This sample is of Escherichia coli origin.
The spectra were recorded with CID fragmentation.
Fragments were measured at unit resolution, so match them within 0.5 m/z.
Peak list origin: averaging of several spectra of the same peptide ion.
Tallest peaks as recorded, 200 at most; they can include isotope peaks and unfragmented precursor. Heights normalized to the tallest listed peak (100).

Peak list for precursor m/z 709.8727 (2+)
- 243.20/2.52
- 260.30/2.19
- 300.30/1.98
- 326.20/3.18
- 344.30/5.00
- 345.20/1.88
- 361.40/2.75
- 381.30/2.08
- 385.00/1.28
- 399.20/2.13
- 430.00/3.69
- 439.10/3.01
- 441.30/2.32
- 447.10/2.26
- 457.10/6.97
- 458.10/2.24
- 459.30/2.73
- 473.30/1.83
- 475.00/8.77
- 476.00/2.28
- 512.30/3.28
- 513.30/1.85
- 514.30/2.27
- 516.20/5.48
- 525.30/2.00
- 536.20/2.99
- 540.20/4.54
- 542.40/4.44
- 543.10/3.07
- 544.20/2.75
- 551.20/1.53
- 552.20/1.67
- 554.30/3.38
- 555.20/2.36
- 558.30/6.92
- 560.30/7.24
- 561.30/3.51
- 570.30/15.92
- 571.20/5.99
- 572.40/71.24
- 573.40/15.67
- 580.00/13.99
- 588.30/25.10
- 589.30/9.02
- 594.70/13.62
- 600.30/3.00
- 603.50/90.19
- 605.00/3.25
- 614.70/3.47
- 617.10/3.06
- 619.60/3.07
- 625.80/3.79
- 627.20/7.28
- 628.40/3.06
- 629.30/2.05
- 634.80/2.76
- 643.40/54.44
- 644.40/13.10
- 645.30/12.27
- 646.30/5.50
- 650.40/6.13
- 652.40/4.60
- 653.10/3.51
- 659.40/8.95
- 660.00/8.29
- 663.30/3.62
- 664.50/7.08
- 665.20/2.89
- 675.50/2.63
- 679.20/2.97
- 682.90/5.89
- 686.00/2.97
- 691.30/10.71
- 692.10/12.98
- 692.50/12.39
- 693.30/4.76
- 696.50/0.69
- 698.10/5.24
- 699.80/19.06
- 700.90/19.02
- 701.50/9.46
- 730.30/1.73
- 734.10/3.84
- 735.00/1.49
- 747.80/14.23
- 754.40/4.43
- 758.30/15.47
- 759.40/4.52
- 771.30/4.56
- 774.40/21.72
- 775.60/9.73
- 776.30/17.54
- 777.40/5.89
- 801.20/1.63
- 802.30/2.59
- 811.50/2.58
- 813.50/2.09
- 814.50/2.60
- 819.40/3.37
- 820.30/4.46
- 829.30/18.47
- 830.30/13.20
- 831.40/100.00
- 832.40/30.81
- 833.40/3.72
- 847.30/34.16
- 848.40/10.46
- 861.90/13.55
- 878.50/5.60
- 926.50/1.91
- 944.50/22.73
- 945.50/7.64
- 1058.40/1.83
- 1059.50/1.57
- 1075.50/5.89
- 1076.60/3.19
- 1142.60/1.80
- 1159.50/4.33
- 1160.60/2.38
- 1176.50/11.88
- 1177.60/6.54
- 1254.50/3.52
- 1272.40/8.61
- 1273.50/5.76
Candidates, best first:
1) IETMLGMAPNTLK	99%
PTMs: none
Monoisotopic mass: 1417.7309 Da
Intensity explained: 54%
Cleavages seen: 8 of 12
Protein: Malate synthase G (glcB, P37330)
Residues: 409-421
Interpreted peaks:
260.30,y2
326.20,b3-H2O
457.10,b4-H2O
458.10,b4-H2O 13C
554.30,y5-H2O
560.30,a5
570.30,b5-H2O
571.20,b5-H2O 13C
572.40,y5
573.40,y5 13C
580.00,y11-H2O^2
588.30,b5
589.30,b5 13C
627.20,b6-H2O
643.40,y6
644.40,y6 13C
758.30,b7-H2O
759.40,b7-H2O 13C
774.40,y7
775.60,y7 13C
776.30,b7
777.40,b7 13C
813.50,y8-H2O
819.40,a8
829.30,b8-H2O
831.40,y8
832.40,y8 13C
847.30,b8
848.40,b8 13C
944.50,y9
945.50,y9 13C
1075.50,y10
1076.60,y10 13C
1159.50,b11
1160.60,b11 13C
1176.50,y11
1177.60,y11 13C